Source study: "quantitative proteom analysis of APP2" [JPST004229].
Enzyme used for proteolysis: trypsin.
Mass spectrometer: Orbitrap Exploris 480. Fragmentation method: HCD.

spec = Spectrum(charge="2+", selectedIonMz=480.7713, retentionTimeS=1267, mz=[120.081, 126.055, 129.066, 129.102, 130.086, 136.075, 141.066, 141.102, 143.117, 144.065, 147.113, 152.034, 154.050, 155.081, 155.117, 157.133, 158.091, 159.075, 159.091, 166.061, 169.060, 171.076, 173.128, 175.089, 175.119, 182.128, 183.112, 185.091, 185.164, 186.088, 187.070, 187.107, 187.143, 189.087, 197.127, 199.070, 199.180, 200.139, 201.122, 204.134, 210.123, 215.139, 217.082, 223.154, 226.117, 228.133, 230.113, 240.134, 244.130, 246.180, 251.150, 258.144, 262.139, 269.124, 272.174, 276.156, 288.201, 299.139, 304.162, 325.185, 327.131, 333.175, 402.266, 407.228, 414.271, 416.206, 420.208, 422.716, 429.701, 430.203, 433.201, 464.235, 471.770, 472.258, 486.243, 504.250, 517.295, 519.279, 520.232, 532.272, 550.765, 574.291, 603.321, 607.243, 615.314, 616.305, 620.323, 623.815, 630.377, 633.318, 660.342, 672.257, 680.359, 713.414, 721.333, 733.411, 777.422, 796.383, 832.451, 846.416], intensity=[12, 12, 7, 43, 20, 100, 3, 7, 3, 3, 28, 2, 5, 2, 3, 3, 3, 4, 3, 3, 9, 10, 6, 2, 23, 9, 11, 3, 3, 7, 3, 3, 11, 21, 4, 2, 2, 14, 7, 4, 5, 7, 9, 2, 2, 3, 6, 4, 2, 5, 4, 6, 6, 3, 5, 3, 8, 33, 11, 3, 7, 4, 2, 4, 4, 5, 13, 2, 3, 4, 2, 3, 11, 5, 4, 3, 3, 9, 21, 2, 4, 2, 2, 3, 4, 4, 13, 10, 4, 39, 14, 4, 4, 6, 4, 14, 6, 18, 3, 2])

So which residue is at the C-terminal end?
Lysine, K.

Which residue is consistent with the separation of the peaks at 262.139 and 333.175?
The gap amounts to 71.036; the matching residue is alanine (A) at residue mass 71.037.

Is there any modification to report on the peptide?
Modifications to report: none.

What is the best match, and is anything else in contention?
- QVLTVSADK - firm

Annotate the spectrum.
ion	m/z
y1-H2O	129.10
y1-NH3	130.09
y1	147.11
a2	200.14
b2-H2O	210.12
b2	228.13
y2-H2O	244.13
y2	262.14
y3	333.18
y4	420.21
p-H2O(2+)	471.77
p-NH3(2+)	472.26
y5	519.28
y6	620.32
y7	733.41

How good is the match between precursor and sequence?
The error is -0.7 ppm relative to the theoretical m/z of 480.7717.

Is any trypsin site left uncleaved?
No.

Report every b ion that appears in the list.
b2.